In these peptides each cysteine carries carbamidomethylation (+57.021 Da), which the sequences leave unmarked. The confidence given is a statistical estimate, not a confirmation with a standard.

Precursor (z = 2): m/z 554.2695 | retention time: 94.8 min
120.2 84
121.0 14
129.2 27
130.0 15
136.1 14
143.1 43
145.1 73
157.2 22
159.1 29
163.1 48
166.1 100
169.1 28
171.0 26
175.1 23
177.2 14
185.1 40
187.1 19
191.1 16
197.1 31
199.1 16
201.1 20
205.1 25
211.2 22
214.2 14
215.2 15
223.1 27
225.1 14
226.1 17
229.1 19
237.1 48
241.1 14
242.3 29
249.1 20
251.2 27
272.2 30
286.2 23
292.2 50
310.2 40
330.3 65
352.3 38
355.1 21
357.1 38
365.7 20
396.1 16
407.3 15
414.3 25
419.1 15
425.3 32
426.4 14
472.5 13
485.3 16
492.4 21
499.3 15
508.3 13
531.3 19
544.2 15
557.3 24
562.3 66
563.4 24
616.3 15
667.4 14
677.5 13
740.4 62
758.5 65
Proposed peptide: AGIDGLAAEFGS - high, 99%
Formula: C48H74N12O18 | Share of listed intensity explained: 18% | Bond coverage: 6 of 11 | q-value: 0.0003 | Protein match: Enoyl-CoA hydratase EchA3 (echA3, I7G5A7)
Interpreted peaks:
120.2 84 immonium F
121.0 14 ?
129.2 27 b2+
130.0 15 ?
136.1 14 ?
143.1 43 ?
145.1 73 ?
157.2 22 ?
159.1 29 ?
163.1 48 y2+
166.1 100 ?
169.1 28 ?
171.0 26 ?
175.1 23 ?
177.2 14 ?
185.1 40 ?
187.1 19 ?
191.1 16 ?
197.1 31 ?
199.1 16 ?
201.1 20 ?
205.1 25 ?
211.2 22 ?
214.2 14 a3+
215.2 15 ?
223.1 27 ?
225.1 14 ?
226.1 17 ?
229.1 19 ?
237.1 48 ?
241.1 14 ?
242.3 29 b3+
249.1 20 ?
251.2 27 ?
272.2 30 ?
286.2 23 ?
292.2 50 ?
310.2 40 y3+
330.3 65 ?
352.3 38 ?
355.1 21 ?
357.1 38 b4+
365.7 20 ?
396.1 16 b5-H2O+
407.3 15 ?
414.3 25 b5+
419.1 15 ?
425.3 32 ?
426.4 14 ?
472.5 13 ?
485.3 16 ?
492.4 21 ?
499.3 15 ?
508.3 13 ?
531.3 19 ?
544.2 15 ?
557.3 24 ?
562.3 66 ?
563.4 24 ?
616.3 15 ?
667.4 14 ?
677.5 13 ?
740.4 62 ?
758.5 65 ?

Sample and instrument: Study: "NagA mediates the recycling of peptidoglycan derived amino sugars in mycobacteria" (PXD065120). Taxonomy: Mycolicibacterium smegmatis. The sample: material: whole cells; medium: Middlebrook 7H9; time: mid-exponential phase (OD600 0.8); genotype: wild type. The proteins were cleaved with trypsin. Recorded on Orbitrap Fusion. Low-resolution MS/MS; allow 0.5 m/z on fragment masses.